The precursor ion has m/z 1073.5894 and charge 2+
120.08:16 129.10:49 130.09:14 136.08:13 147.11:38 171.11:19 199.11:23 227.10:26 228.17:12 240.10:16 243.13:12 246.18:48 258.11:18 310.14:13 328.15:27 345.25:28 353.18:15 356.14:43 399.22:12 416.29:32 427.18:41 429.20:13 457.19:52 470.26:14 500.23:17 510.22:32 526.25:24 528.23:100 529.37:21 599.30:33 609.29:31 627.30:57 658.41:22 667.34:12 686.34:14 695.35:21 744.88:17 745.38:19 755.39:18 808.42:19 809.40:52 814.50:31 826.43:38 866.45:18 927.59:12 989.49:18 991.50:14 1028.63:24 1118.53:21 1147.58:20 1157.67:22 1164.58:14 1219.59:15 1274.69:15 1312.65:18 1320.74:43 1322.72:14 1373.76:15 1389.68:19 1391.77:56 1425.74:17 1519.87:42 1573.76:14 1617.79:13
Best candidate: TPEEAVKAYETLGVELAVVK [99%]
Modified residues: none
Formula: C97H160N22O32
Calculated mass: 2145.1569 Da
Mass error: +3.4 ppm
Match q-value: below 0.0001
From protein: Succinate--CoA ligase [ADP-forming] subunit beta (sucC, A0A1P8JJ18)
Protein positions: 27-46
Organism: Prevotella intermedia
Precursor neutral mass: 2145.164 Da
Stretches of unproven order: T1-P2
Annotated peaks:
147.11  y1
246.18  y2
345.25  y3
416.29  y4
529.37  y5
658.41  y6
814.50  y8
927.59  y9
1028.63  y10
1157.67  y11
1320.74  y12
1391.77  y13
1519.87  y14
199.11  b2
328.15  b3
457.19  b4
528.23  b5
627.30  b6
755.39  b7
826.43  b8
989.49  b9
1118.53  b10
1219.59  b11
1389.68  b13
695.35  b13++
744.88  b14++
1617.79  b15
809.40  b15++
129.10  y1-H2O
130.09  y1-NH3
228.17  y2-H2O
1373.76  y13-H2O
310.14  b3-H2O
510.22  b5-H2O
609.29  b6-H2O
808.42  b8-H2O
686.34  b13-H2O++
171.11  a2
429.20  a4
500.23  a5
599.30  a6
227.10  int(PE)
243.13  int(EL)
356.14  int(PEE)
399.22  int(LGVE)
427.18  int(PEEA)
526.25  int(PEEAV)
136.08  Y immonium
745.38  b14++ M+1

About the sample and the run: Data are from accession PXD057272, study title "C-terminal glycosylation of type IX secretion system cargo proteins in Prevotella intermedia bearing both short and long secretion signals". The biological source of the sample is Prevotella intermedia ATCC 25611 = DSM 20706. The sample: strain: ATCC 25611; medium: brain-heart infusion and tryptic soy broth with hemin, vitamin K and cysteine; time: 24 h growth. Cleaved with trypsin. The mass spectrometer used for acquisition was Orbitrap Fusion Lumos.